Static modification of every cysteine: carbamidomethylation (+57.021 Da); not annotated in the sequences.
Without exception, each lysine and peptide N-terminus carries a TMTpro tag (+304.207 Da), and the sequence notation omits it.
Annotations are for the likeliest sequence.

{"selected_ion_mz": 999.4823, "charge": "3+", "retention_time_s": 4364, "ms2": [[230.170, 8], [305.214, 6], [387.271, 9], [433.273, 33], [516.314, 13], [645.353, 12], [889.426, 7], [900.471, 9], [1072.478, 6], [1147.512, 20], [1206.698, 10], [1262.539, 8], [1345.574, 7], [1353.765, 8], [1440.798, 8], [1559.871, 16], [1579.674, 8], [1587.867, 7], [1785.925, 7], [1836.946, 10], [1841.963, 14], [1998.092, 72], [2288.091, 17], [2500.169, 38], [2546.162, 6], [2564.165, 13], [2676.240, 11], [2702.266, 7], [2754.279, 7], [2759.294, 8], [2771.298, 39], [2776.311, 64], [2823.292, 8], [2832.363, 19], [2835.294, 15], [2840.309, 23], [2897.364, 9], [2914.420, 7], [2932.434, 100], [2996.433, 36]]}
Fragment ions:
- y3 +IRV, 387.27
- y4 +E, 516.31
- y7 +EED, 889.43
- y9 +EE, 1147.51
- y10 +D, 1262.54
- y18, 2564.17
- b1 +Q, 433.27
- b3 +PD, 645.35
- b5 +KE, 1206.70
- b6 +F, 1353.77
- b7 +S, 1440.80
- b8 +F, 1587.87
- y11-CH4SO, 1345.57
- y13-CH4SO, 1579.67
- y16-CH4SO, 2288.09
- y18-CH4SO, 2500.17
- y18-H2O, 2546.16
- b10-CH4SO, 1785.93
- a8, 1559.87
- p, 2996.43
- cleaved tag, 305.21
Ranking:
1. QPDKEFSFM(ox)DEEEEDEIRV | very strong, 99%
Mods: oxidation on M9; Formula: C117[13C]14H200N26[15N]4O47S; Monoisotopic mass: 2995.4254 Da; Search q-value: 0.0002; Organism: Rattus norvegicus

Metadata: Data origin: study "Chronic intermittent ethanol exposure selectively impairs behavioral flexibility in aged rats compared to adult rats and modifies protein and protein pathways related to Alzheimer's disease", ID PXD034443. Organism: Rattus norvegicus. Protease: trypsin. These spectra were measured on Q Exactive HF.